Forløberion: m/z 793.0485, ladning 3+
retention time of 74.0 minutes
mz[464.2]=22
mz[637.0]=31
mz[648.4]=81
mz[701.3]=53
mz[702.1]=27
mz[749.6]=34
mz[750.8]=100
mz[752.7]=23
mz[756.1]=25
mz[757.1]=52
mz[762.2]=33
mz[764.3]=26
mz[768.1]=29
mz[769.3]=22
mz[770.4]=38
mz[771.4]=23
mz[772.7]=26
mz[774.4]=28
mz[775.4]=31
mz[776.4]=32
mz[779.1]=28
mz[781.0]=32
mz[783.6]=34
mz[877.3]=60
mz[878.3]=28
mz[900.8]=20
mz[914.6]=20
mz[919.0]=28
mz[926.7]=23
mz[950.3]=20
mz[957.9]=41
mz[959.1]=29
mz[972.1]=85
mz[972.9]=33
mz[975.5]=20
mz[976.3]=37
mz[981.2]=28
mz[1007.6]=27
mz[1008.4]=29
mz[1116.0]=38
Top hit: AYWQVHMDQLEVGNELTLCK
Conf.: very high
Alternatives: none
Theoretical neutral mass: 2376.1242 Da
Precursor neutral mass: 2376.124 Da
Residues whose order the peaks leave open: A1-V5, H6-L10, G13-E15, L18-C19
Peak assignments:
464.2: y4
877.3: y8
976.3: y9
648.4: b5
637.0: b10++
701.3: b11++
750.8: b12++
900.8: b15++
957.9: b16++
1008.4: b17++
1116.0: b19++
878.3: y8 isotope

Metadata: The digesting enzyme was trypsin. Frag. method: CID. Fragment tolerance: 0.5 m/z.